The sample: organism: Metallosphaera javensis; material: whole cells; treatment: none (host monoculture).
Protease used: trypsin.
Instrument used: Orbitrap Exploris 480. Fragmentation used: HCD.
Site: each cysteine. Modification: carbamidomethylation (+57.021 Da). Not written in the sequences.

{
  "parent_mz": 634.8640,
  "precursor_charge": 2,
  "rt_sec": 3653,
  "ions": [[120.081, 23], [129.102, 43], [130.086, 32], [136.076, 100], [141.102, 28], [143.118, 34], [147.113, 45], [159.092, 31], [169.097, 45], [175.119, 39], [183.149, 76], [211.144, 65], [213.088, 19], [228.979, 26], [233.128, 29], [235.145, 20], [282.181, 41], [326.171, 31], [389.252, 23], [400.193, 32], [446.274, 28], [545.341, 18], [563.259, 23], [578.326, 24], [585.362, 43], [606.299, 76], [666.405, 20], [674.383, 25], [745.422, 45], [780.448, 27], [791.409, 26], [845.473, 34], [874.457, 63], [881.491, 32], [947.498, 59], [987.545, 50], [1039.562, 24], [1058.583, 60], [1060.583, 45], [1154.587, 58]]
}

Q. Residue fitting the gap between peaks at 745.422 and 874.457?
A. A residue mass of 129.043, that of glutamate (E), matches the observed gap of 129.035.

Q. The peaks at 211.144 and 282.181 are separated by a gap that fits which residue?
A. Gap of 71.037 observed, consistent with residue mass 71.037 for alanine (A).

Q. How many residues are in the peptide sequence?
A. The peptide is 12 residues long.

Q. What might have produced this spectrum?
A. LPALEALDISAR, almost certain, 99%

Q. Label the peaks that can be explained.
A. y1 (175.119); y4 (446.274); y6 (674.383); y7 (745.422); y8 (874.457); y9 (987.545); y10 (1058.583); y11(2+) (578.326); b2 (211.144); b3 (282.181); a2 (183.149)